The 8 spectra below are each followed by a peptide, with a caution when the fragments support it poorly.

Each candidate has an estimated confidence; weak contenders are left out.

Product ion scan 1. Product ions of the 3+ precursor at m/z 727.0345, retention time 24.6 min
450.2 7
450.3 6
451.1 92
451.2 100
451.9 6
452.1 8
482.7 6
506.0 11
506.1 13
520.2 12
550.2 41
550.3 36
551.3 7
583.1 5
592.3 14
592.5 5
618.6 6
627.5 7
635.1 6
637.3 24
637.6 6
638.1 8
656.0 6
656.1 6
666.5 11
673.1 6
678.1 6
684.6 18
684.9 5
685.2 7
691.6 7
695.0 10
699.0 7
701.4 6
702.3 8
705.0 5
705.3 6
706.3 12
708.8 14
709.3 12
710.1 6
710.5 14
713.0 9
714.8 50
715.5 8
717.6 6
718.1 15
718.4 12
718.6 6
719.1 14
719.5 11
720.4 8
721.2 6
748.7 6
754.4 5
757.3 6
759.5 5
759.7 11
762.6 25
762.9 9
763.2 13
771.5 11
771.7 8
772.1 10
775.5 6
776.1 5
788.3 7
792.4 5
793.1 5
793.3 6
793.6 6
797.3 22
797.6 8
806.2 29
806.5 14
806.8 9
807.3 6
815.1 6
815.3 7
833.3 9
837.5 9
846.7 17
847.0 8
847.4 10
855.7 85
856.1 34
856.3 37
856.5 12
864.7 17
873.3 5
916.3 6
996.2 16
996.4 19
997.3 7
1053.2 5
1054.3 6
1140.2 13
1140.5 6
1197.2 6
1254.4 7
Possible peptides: {"(+304.21)-GGSS(-18.01)SGGGYGSGGGGSSSVK(+304.21)": "low", "(+304.21)-GGSSS(-18.01)GGGYGSGGGGSSSVK(+304.21)": "very low", "(+304.21)-GGS(-18.01)SSGGGYGSGGGGSSSVK(+304.21)": "very low"}
Fragment assignments (first sequence): y1 (451.2); b19-H2O++ (855.7); y2 (550.2); b18-H2O++ (806.2); y3 (637.3); b9 (996.4); b15++ (684.6); b19++ (864.7); y11++ (592.3); b11 (1140.2); b3 (506.1); y9++ (520.2); y4-H2O (706.3); y15++ (759.7); b17++ (772.1); y17++ (837.5); b17-H2O++ (762.9); b8 (833.3); y13++ (702.3); b13 (1254.4); b9 M+1 (997.3); b7 (776.1); b10 (1053.2)

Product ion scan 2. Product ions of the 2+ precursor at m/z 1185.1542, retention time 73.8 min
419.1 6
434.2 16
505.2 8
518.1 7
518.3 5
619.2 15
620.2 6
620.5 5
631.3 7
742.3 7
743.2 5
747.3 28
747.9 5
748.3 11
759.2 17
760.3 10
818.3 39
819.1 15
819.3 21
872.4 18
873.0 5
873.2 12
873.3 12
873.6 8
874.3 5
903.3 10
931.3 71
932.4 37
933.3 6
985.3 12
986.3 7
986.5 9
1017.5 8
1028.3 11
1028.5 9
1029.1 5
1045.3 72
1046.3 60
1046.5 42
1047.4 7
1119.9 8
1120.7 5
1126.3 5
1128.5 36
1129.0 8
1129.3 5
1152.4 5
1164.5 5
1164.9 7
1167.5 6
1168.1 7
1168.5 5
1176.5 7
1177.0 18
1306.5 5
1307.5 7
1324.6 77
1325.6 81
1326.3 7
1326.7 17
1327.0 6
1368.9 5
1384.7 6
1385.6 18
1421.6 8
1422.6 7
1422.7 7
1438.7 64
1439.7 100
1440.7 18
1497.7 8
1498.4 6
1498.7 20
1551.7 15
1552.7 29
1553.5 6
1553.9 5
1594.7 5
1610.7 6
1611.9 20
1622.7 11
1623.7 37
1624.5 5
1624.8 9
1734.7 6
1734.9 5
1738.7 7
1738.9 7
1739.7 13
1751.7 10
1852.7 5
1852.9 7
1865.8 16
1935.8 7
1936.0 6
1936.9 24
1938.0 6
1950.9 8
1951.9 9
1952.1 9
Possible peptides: {"(+304.21)-EANQAINPK(+114.03)LLQLVEDR": "fairly high"}
Fragment assignments: y10 M+1 (1325.6); y10 (1324.6); b7 (1045.3); b6 (931.3); y11 (1438.7); b7 M+1 (1046.3); b5 (818.3); b6 M+1 (932.4); b4 (747.3); parent-NH3++ (1177.0); y7 (872.4); y6 (759.2); b1 (434.2); b5 M+1 (819.1); b3 (619.2); y12 (1551.7); y8 (985.3); b7-NH3 (1028.3); y13 (1622.7); a6 (903.3); y6 M+1 (760.3); b14 M+1 (1951.9); a7 (1017.5); b10 (1497.7); y11-NH3 (1421.6); b2 (505.2); b14 (1950.9); y4 (518.1); b12 (1738.9); y8 M+1 (986.3); y11-NH3 M+1 (1422.6); y10-NH3 (1307.5); y5 (631.3); y6-NH3 (742.3); y16 (1936.0); b3 M+1 (620.2); b9 (1384.7); b11 (1610.7); y3 (419.1); y10-H2O (1306.5)

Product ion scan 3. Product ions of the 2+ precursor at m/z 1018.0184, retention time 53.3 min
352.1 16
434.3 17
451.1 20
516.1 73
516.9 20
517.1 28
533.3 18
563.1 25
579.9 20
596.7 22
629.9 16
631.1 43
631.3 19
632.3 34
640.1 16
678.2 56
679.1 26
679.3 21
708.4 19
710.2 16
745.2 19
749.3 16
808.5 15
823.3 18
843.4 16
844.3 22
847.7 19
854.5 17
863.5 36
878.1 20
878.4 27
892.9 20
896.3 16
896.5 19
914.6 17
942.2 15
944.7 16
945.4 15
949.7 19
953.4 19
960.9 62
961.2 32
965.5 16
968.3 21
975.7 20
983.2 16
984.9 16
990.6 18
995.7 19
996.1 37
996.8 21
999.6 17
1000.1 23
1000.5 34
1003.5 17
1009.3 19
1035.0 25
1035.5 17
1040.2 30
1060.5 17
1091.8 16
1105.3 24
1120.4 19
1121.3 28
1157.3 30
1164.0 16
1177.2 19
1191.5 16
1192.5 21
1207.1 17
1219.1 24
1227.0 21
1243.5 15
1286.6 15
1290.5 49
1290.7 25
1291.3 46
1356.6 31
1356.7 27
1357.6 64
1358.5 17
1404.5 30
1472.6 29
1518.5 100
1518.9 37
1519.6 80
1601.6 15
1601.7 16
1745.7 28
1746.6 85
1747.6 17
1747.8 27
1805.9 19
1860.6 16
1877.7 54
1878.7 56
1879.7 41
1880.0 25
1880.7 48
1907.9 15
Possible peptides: {"(+304.21)-EEDAEK(+114.03)AVIDLNN(+0.98)R": "very low", "(+304.21)-EEDAEK(+114.03)AVIDLN(+0.98)NR": "very low", "(+304.21)-EEDAEK(+114.03)AVIDLNNR via the M+1 peak": "very low"}
Fragment assignments (first sequence): b10 (1518.5); y11 (1357.6); b3 (678.2); b8 (1290.5); y9 (1157.3); y12 (1472.6); b12 (1745.7); b5 (878.4); b3 M+1 (679.1); b2 (563.1); y7 (844.3); b6 (1120.4); y6 (745.2); b1 (434.3); y11 M+1 (1358.5); b4 (749.3); y13 (1601.7); b7 (1191.5); b13 (1860.6); y10 (1286.6)

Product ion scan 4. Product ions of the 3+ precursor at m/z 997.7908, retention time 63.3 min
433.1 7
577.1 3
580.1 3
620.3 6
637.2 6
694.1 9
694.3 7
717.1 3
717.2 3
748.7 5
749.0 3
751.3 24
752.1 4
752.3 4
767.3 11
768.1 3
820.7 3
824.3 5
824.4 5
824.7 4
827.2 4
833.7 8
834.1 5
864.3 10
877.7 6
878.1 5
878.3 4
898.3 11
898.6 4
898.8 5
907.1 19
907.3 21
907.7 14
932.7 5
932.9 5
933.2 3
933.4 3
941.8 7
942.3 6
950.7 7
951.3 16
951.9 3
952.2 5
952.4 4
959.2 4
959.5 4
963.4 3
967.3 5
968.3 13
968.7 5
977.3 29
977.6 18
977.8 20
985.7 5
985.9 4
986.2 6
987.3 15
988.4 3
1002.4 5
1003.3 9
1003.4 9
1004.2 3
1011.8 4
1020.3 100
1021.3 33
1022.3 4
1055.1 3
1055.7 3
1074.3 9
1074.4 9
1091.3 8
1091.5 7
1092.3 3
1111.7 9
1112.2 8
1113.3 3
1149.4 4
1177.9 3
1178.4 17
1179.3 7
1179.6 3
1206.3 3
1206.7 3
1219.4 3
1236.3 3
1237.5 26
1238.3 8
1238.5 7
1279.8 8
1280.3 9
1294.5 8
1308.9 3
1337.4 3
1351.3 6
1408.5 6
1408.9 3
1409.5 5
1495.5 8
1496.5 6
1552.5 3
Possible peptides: {"(+304.21)-GGGGSFGYSYGGGSGGGFSAS(-18.01)SLGGGFGGGSR": "medium", "(+304.21)-GGGGSFGYSYGGGSGGGFSASS(-18.01)LGGGFGGGSR": "very low"}
Fragment assignments (first sequence): y12 (1020.3); y12 M+1 (1021.3); b20-H2O++ (977.3); b10 (1237.5); y9 (751.3); b18++ (907.3); y14 (1178.4); y11 (951.3); b8 (987.3); b18-H2O++ (898.3); b6 (767.3); y10 (864.3); y24++ or y12-NH3 (1003.3); y8 (694.1); b9 (1074.4); b27++ (1280.3); b11 (1294.5); b10 M+1 (1238.3); y13 (1091.3); b14 (1495.5); b17++ (833.7); y5 (433.1); y14 M+1 (1179.3); b13 (1408.5); y7 (637.2); b7 (824.3); b24++ (1149.4); y9 M+1 (752.1); b15 (1552.5); y20++ (820.7); b10-H2O (1219.4); b8 M+1 (988.4); y6 (580.1)

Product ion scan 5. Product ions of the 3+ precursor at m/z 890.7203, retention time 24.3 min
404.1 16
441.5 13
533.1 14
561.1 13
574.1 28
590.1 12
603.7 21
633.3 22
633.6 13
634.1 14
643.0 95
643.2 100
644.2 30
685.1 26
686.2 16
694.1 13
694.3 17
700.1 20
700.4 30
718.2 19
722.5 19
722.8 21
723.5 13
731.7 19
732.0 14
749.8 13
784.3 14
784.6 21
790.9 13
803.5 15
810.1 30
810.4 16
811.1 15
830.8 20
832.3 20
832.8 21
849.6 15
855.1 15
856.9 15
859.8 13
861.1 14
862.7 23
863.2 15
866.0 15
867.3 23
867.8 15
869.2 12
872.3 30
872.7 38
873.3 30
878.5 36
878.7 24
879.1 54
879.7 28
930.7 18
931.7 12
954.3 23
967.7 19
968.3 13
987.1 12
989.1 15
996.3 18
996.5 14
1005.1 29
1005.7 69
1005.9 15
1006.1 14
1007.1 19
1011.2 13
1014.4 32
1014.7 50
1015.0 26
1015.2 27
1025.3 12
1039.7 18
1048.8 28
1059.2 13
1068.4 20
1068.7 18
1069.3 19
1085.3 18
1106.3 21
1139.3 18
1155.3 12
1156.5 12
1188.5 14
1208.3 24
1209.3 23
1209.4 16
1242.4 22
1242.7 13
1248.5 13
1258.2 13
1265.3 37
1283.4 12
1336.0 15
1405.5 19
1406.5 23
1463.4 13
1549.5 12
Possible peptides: no peptide assigned

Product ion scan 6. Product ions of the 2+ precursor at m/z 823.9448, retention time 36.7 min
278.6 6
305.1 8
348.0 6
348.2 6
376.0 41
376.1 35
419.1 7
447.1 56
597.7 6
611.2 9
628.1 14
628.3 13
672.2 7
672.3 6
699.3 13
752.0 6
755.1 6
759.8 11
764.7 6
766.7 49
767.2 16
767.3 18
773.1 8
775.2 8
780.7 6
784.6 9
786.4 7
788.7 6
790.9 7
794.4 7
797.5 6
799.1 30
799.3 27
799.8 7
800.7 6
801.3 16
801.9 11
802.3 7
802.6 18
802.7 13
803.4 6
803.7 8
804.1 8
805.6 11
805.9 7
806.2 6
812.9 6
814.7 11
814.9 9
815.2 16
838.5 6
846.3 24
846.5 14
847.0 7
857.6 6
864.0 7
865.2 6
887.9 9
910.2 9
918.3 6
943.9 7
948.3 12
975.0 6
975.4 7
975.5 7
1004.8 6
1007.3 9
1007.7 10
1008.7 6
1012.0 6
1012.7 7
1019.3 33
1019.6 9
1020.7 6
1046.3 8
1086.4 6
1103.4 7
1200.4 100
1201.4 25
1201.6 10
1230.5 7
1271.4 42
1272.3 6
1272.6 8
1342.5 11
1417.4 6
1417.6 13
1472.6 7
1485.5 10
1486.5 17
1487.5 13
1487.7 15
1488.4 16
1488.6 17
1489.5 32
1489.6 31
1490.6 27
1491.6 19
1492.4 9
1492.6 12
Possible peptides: {"(+304.21)-AAPGAEFAPNK(+114.03)R": "fairly high"}
Fragment assignments: y10 (1200.4); b2 (447.1); y11 (1271.4); b1 (376.0); b8 (1019.3); y10 M+1 (1201.4); y6 (846.3); b6 (801.3); y4 (628.1); y5 (699.3); b7 (948.3); parent-H2O++ (814.7); y4-NH3 (611.2); y8 (1046.3); b5 (672.2); b10 (1230.5); y9 (1103.4); b11 (1472.6); y7 (975.4); a2 (419.1); a1 (348.0); y9-NH3 (1086.4); y11 M+1 (1272.3)

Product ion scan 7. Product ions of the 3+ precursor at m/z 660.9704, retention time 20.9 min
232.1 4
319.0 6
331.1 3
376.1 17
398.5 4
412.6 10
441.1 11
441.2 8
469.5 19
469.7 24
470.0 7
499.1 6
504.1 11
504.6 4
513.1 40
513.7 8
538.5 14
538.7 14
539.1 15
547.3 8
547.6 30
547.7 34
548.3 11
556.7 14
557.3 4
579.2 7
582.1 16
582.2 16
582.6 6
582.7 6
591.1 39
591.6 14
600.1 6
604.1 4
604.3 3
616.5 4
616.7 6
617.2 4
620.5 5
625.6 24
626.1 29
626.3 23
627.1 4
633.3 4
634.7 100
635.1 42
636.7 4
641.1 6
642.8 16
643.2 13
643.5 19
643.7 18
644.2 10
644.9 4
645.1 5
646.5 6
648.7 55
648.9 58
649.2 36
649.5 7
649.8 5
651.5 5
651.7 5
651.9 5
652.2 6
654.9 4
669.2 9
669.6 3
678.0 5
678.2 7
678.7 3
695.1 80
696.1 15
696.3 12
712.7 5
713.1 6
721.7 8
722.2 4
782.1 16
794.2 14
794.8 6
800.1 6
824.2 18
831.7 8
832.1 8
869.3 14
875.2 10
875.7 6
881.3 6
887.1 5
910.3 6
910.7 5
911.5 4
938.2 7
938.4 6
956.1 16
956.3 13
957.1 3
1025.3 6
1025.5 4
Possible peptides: unidentified

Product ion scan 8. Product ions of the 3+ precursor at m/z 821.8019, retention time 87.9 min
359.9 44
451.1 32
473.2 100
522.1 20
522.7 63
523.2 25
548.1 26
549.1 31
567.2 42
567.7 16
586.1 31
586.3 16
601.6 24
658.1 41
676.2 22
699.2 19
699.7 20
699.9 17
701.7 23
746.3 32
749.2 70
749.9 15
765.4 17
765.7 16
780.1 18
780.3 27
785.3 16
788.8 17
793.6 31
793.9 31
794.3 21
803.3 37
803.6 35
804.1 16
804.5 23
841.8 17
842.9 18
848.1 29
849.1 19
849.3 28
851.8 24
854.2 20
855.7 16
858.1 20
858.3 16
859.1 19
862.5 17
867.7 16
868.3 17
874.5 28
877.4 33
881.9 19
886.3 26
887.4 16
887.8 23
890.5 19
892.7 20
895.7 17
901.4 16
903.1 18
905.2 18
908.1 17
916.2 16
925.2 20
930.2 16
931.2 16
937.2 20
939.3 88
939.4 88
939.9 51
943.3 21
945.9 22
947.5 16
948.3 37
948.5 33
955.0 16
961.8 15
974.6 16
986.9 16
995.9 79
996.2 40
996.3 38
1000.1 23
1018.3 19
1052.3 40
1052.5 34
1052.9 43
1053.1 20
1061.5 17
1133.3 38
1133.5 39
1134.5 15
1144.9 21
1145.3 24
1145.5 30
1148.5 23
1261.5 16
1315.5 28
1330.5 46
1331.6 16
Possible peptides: {"(+304.21)-QVTITGSAAS(-18.01)ISLAQYLINAR": "medium", "(+304.21)-QVTITGS(-18.01)AASISLAQYLINAR": "very low"}
Fragment assignments (first sequence): y4 (473.2); b16++ (939.4); b17++ (995.9); y6 (749.2); y12 (1330.5); y3 (359.9); b18++ (1052.9); b11++ (658.1); b9 (1133.5); y8 (948.3); y7 (877.4); b4 (746.3); b14++ (793.6); y5 (586.1); b11 (1315.5); y15++ (780.3); b6-H2O (886.3); b10++ (601.6); y10 (1148.5); b12++ or y13++ (701.7); b20++ (1144.9); b15++ (858.1); y9 (1061.5); b6-H2O M+1 (887.4); y11 (1261.5); y12 M+1 (1331.6); b9 M+1 (1134.5)

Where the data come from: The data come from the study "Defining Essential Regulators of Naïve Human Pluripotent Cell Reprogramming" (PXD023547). The sample was taken from Homo sapiens. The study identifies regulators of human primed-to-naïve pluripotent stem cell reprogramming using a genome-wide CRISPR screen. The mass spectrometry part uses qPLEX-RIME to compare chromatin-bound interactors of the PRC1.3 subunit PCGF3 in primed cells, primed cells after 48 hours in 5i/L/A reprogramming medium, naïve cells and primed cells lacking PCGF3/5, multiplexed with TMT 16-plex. Conditions of this sample: material: pluripotent stem cell chromatin; extract: anti-PCGF3+5 chromatin immunoprecipitation (RIME). The digest was prepared with trypsin. Instrument and fragmentation method: Orbitrap Fusion Lumos, CID. Fragment tolerance: 0.5 m/z.